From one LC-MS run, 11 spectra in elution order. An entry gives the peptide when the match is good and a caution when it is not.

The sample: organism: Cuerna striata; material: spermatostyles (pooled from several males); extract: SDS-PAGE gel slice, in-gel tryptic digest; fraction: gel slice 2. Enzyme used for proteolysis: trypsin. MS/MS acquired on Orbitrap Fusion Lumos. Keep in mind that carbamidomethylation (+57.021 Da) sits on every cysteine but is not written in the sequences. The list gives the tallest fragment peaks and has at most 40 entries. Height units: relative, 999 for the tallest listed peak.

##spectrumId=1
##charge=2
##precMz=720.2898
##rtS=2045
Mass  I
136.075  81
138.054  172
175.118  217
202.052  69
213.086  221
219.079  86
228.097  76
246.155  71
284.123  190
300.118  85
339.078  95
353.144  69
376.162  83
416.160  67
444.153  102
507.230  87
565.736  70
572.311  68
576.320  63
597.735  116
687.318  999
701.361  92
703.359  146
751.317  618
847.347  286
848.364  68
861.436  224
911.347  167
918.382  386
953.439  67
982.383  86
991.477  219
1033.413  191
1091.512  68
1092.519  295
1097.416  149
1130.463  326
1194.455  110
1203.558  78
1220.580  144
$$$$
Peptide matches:
#1 GTSPDACPM[+15.9949]GGSMR: 0.98
PTMs: oxidation on M9; Explained intensity: 64%; Residues the ladder does not order: G1-S3, P8-M9, G10-M13
Peak identities: {"y(1)": 175.118, "b(3)-H2O": 228.097, "internal PDA": 284.123, "internal SPD": 300.118, "y(7)^2": 376.162, "internal PDAC": 444.153, "y(5)": 507.230, "y(11)-CH4SO^2": 565.736, "y(11)^2": 597.735, "y(7)-CH4SO": 687.318, "y(7)": 751.317, "y(8)-CH4SO": 847.347, "y(8)": 911.347, "y(9)-CH4SO": 918.382, "y(9)": 982.383, "y(10)-CH4SO": 1033.413, "y(10)": 1097.416, "y(11)-CH4SO": 1130.463, "y(11)": 1194.455}

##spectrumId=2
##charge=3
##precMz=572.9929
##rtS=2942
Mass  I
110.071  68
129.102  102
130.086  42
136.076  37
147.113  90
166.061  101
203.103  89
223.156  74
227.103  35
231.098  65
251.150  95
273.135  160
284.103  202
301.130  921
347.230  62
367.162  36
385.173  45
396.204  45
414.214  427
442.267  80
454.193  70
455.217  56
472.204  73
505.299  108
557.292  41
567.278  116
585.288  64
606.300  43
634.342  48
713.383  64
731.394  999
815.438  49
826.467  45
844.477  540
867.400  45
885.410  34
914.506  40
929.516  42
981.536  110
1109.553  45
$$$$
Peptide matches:
#1 TEPSGNIHVIVKPPTK: 0.90
PTMs: none; Explained intensity: 13%; Residues the ladder does not order: T1-E2, P3-G5, N6-K12, P13-T15
Peak identities: {"immonium H": 110.071, "y(1)-H2O": 129.102, "y(1)-NH3": 130.086, "y(1)": 147.113, "a(2)": 203.103, "b(2)": 231.098, "y(4)": 442.267, "b(5)-H2O": 454.193, "b(5)": 472.204}

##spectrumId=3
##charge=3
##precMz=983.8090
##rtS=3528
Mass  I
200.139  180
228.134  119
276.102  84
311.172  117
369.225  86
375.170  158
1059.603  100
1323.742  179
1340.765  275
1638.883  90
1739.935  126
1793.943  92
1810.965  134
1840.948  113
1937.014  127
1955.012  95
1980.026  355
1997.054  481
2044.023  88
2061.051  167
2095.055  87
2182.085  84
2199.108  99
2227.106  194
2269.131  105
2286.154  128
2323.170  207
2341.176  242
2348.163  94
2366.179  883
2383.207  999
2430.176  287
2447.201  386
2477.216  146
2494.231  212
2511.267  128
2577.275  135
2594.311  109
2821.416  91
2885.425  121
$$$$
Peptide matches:
#1 NLM[+15.9949]QPSSDWATSM[+15.9949]QPPSPPRPSRPPR: 0.90
PTMs: oxidation on M3 and oxidation on M13; Explained intensity: 53%; From protein: Uncharacterized protein (g.33576, A0A1B6GL70); Residues the ladder does not order: N1-L2, P5-D8, W9-Q14, P15-R23, P24-R26
Peak identities: {"a(2)": 200.139, "b(2)": 228.134, "b(3)-CH4SO": 311.172, "y(3)": 369.225, "b(3)": 375.170, "y(12)-NH3": 1323.742, "y(12)": 1340.765, "y(15)-CH4SO": 1638.883, "y(16)-CH4SO": 1739.935, "y(17)-CH4SO": 1810.965, "y(18)-CH4SO": 1997.054, "y(18)-NH3": 2044.023, "y(18)": 2061.051, "y(20)-CH4SO": 2199.108, "y(21)-CH4SO": 2286.154, "y(22)-CH4SO": 2383.207, "y(22)-NH3": 2430.176, "y(22)": 2447.201, "y(23)-CH4SO": 2511.267}

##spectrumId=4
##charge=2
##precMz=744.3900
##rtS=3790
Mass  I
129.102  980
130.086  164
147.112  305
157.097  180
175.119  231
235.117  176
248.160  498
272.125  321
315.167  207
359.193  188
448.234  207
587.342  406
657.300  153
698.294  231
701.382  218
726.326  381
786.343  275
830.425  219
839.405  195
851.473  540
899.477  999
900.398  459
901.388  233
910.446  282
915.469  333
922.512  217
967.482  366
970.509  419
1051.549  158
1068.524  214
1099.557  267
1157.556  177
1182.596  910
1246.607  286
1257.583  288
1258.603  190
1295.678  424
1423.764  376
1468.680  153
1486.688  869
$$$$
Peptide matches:
#1 KLM[+15.9949]EAPANIMTPR: 0.90
PTMs: oxidation on M3; Explained intensity: 26%; From protein: Cytosol aminopeptidase (g.25466, A0A1B6F785); Residues the ladder does not order: K1-M3, P6-P12
Peak identities: {"y(1)": 175.119, "y(8)": 899.477, "b(9)-NH3": 967.482, "y(9)": 970.509, "y(10)": 1099.557, "y(11)-CH4SO": 1182.596, "y(12)-CH4SO": 1295.678}
Another precursor seems to contribute: GVDFTHENPLETK, 2+, precursor 743.86. Ions: y(1) 147.112, b(2) 157.097, y(2) 248.160, b(3) 272.125, y(5) 587.342, b(6) 657.300, y(6) 701.382, b(7) 786.343, y(7) 830.425

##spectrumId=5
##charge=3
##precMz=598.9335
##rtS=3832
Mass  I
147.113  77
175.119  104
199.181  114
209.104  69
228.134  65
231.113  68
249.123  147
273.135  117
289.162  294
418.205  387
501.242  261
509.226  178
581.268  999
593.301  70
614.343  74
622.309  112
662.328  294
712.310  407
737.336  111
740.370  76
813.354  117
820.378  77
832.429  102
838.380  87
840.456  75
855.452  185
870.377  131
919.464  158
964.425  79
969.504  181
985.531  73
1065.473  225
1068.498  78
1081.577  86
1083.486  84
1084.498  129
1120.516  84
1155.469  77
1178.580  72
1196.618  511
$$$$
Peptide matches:
#1 NWAHIDTSGTMYEGGR: 0.99
PTMs: none; Explained intensity: 55%; From protein: Cytosol aminopeptidase (g.23115, A0A1B6EK62); Residues the ladder does not order: N1-H4
Peak identities: {"y(1)": 175.119, "internal AH": 209.104, "a(2)": 273.135, "y(3)": 289.162, "y(4)": 418.205, "b(4)": 509.226, "y(5)": 581.268, "b(5)": 622.309, "y(6)": 712.310, "b(6)": 737.336, "y(7)": 813.354, "b(7)-H2O": 820.378, "b(7)": 838.380, "y(8)": 870.377, "b(9)-H2O": 964.425, "b(10)-H2O": 1065.473, "b(10)": 1083.486, "y(11)-H2O": 1155.469}

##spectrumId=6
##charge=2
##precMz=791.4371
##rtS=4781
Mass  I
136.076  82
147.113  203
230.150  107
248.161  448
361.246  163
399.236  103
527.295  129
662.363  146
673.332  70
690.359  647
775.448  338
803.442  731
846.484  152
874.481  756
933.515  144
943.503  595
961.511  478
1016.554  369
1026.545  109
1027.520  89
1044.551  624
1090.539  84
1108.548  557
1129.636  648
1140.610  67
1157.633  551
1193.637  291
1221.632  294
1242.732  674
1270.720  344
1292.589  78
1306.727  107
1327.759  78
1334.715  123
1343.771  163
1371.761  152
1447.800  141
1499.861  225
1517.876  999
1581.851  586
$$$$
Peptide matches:
#1 RIEQYIASM[+15.9949]LLTK: 0.99
PTMs: oxidation on M9; Explained intensity: 67%; From protein: Uncharacterized protein (g.23426, A0A1B6EKV8); Residues the ladder does not order: R1-E3
Peak identities: {"immonium Y": 136.076, "y(1)": 147.113, "y(2)-H2O": 230.150, "y(2)": 248.161, "y(3)": 361.246, "b(3)": 399.236, "b(4)": 527.295, "a(5)": 662.363, "b(5)-NH3": 673.332, "b(5)": 690.359, "a(6)": 775.448, "b(6)": 803.442, "a(7)": 846.484, "b(7)": 874.481, "a(8)": 933.515, "b(8)-H2O": 943.503, "b(8)": 961.511, "b(9)-CH4SO": 1044.551, "b(9)-H2O": 1090.539, "b(9)": 1108.548, "b(10)-CH4SO": 1157.633, "a(10)": 1193.637, "b(10)": 1221.632, "b(11)-CH4SO": 1270.720, "a(11)": 1306.727, "b(11)": 1334.715, "b(12)-CH4SO": 1371.761}

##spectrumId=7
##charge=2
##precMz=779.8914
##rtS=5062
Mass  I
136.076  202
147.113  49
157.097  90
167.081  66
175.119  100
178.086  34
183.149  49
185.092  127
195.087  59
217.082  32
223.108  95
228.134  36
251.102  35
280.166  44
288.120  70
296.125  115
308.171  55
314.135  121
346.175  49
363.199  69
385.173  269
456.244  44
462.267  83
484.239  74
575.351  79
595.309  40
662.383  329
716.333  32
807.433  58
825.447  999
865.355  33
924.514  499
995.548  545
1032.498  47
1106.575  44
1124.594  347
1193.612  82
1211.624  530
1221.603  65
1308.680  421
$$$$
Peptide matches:
#1 YSPSEAVYSIVSTR: 0.99
PTMs: none; Explained intensity: 90%; From protein: Alpha-carbonic anhydrase domain-containing protein (g.42336, A0A1B6GVU7); Residues the ladder does not order: Y1-S2, S12-T13
Peak identities: {"immonium Y": 136.076, "internal SP-CO": 157.097, "internal SP-H2O": 167.081, "y(1)": 175.119, "internal SP": 185.092, "internal SE": 217.082, "a(2)": 223.108, "b(2)": 251.102, "internal SEA": 288.120, "internal PSE-H2O": 296.125, "internal PSE": 314.135, "y(3)-NH3": 346.175, "y(3)": 363.199, "internal PSEA": 385.173, "y(4)": 462.267, "internal PSEAV": 484.239, "y(5)": 575.351, "y(6)": 662.383, "y(7)-H2O": 807.433, "y(7)": 825.447, "y(8)": 924.514, "y(9)": 995.548, "y(10)-H2O": 1106.575, "y(10)": 1124.594, "y(11)-H2O": 1193.612, "y(11)": 1211.624, "y(12)": 1308.680}

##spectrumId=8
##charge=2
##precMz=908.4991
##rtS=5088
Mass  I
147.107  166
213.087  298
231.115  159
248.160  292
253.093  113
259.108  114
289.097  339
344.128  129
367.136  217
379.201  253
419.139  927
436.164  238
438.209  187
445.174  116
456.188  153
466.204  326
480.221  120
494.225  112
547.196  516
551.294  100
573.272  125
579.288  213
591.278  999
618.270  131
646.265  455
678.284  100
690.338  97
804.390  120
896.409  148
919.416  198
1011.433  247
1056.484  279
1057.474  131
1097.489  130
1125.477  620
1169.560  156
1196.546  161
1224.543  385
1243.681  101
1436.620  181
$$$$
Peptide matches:
#1 VMTLQIEQLKEDIAGK: 0.60
Peak identities: {"b(2)": 231.115, "y(11)": 1243.681}

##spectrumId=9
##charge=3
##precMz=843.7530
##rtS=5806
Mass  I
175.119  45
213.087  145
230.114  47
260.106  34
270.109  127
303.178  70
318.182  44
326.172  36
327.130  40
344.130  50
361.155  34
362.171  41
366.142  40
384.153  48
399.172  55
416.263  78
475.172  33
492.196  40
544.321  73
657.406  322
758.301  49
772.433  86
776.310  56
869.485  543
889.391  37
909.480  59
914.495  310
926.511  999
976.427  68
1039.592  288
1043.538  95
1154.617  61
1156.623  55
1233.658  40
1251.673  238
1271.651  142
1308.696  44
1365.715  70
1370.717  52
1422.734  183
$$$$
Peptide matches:
#1 QTMMQSSISLGGGPDLGPDLQLGAR: 0.99
PTMs: none; Explained intensity: 81%; From protein: Uncharacterized protein (g.33576, A0A1B6GL70); Residues the ladder does not order: Q1-T2, Q5-L10, G23-A24
Peak identities: {"y(1)": 175.119, "b(2)-NH3": 213.087, "b(2)": 230.114, "internal MQ": 260.106, "internal GPD": 270.109, "y(3)": 303.178, "internal PDL": 326.172, "internal GGPD": 327.130, "b(3)-NH3": 344.130, "b(3)": 361.155, "y(4)": 416.263, "b(4)-NH3": 475.172, "b(4)": 492.196, "y(5)": 544.321, "y(6)": 657.406, "y(7)": 772.433, "b(7)-H2O": 776.310, "y(8)": 869.485, "b(8)-H2O": 889.391, "y(9)-NH3": 909.480, "y(9)": 926.511, "b(9)-H2O": 976.427, "y(10)": 1039.592, "y(11)": 1154.617, "y(12)-H2O": 1233.658, "y(12)": 1251.673, "y(13)": 1308.696, "y(14)": 1365.715, "y(15)": 1422.734}

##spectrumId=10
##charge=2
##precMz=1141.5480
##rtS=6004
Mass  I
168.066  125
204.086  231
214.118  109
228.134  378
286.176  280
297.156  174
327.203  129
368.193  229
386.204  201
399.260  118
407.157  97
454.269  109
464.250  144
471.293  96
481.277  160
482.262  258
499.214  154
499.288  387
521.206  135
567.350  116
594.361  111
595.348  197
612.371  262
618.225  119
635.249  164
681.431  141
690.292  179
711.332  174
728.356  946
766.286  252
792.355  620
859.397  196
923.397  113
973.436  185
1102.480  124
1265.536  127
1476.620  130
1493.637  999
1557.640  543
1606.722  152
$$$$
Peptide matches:
#1 INVTALLPMYENMPSENAM[+15.9949]K: 0.90
PTMs: oxidation on M19; Explained intensity: 78%; From protein: Cytosol aminopeptidase (g.14109, A0A1B6FE83); Residues the ladder does not order: I1-N2, T4-A5, P8-N12, P14-K20
Peak identities: {"b(2)": 228.134, "internal TAL": 286.176, "b(3)": 327.203, "internal NVTA": 386.204, "internal TALL": 399.260, "internal YEN": 407.157, "a(5)": 471.293, "b(5)-H2O": 481.277, "b(5)-NH3": 482.262, "internal PSENA": 499.214, "b(5)": 499.288, "internal PMYE": 521.206, "b(6)-H2O": 594.361, "b(6)-NH3": 595.348, "b(6)": 612.371, "internal PMYEN": 635.249, "y(7)-CH4SO": 728.356, "internal PMYENM": 766.286, "y(7)": 792.355, "y(8)-CH4SO": 859.397, "y(8)": 923.397, "y(9)-CH4SO": 973.436, "y(10)-CH4SO": 1102.480, "y(13)-CH4SO": 1493.637, "y(13)": 1557.640, "y(14)-CH4SO": 1606.722}

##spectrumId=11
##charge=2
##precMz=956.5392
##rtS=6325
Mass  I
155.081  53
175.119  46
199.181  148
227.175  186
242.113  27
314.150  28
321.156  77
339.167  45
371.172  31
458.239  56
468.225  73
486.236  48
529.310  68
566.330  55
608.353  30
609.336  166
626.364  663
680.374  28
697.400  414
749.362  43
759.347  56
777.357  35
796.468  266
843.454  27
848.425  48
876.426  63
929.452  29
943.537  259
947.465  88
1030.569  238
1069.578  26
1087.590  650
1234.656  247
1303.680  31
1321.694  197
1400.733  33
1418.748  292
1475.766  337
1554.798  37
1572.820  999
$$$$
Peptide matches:
#1 LLLPGPSFGSFVAPPGTVR: 0.99
PTMs: none; Explained intensity: 89%; From protein: VWFD domain-containing protein (g.16745, A0A1B6F580); Residues the ladder does not order: P15-V18
Peak identities: {"internal PG": 155.081, "y(1)": 175.119, "a(2)": 199.181, "b(2)": 227.175, "internal GPS": 242.113, "internal PGPS": 339.167, "internal PGPSF": 486.236, "y(5)": 529.310, "y(6)-H2O": 608.353, "y(6)-NH3": 609.336, "y(6)": 626.364, "y(7)-NH3": 680.374, "y(7)": 697.400, "y(8)": 796.468, "y(17)^2": 843.454, "y(9)": 943.537, "y(10)": 1030.569, "y(11)-H2O": 1069.578, "y(11)": 1087.590, "y(12)": 1234.656, "y(13)-H2O": 1303.680, "y(13)": 1321.694, "y(14)-H2O": 1400.733, "y(14)": 1418.748, "y(15)": 1475.766, "y(16)-H2O": 1554.798, "y(16)": 1572.820}